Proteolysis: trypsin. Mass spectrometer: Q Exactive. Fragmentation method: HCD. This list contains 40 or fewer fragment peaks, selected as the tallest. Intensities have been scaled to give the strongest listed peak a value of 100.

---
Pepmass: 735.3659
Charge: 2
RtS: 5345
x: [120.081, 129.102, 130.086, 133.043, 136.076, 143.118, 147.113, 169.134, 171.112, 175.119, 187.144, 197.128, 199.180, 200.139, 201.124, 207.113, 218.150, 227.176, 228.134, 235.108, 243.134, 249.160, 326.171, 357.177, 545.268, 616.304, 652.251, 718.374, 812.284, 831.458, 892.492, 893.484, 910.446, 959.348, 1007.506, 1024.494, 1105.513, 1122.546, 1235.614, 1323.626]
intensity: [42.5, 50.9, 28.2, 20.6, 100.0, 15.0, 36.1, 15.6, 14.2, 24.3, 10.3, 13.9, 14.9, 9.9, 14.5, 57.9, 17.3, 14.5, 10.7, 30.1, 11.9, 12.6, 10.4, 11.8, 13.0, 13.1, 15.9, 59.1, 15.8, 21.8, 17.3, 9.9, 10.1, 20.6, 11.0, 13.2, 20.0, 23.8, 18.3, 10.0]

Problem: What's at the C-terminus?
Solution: Residue: lysine (K).

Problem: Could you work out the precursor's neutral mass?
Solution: That works out to 1468.717 Da: (m/z − 1.00728) × 2.

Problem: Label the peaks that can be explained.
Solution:
147.113  y1
218.150  y2
892.492  y7
1007.506  y8
1122.546  y9
1235.614  y10
235.108  b2
1105.513  b9
1323.626  b11
129.102  y1-H2O
130.086  y1-NH3
200.139  y2-H2O
201.124  y2-NH3
207.113  a2
120.081  imm(F)
136.076  imm(Y)

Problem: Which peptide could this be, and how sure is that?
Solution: AYIDDLREEFAK
Chance of being right: 0.99

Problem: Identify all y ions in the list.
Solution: y1, y2, y7, y8, y9 and y10.

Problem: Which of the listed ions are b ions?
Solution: b2, b9 and b11.

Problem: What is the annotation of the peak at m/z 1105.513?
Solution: m/z 1105.513 is due to b9, that is, the first 9 residues (AYIDDLREE), charge 1+.